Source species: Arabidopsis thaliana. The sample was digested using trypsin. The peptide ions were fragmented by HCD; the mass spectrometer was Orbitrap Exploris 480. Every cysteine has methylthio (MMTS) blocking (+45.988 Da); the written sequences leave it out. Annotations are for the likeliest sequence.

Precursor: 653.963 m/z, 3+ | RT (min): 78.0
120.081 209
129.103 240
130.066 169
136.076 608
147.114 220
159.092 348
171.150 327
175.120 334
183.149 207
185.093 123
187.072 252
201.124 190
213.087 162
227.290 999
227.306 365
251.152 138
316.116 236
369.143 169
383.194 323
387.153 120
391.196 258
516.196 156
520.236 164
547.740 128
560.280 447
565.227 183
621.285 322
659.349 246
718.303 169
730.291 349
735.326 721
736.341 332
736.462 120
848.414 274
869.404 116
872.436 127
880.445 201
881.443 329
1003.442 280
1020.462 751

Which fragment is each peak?
y9 1020.462
y6 735.326
b7 730.291
y1 175.120
int. DPLG 383.194
y5 621.285
y9-NH3 1003.442
y7 848.414
y3 391.196
int. GEE 316.116
b4-H2O 369.143
y6-NH3 718.303
y4 520.236
b5 516.196
b4 387.153

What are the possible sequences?
EAGEEVDPLGDLNTESER (very strong)

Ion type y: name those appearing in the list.
y1, y3, y4, y5, y6, y7 and y9.

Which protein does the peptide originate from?
Aspartate--tRNA ligase 1, cytoplasmic (At4g26870, Q8H104), residues 388 to 405; the same sequence is also encoded elsewhere (other genes: 3).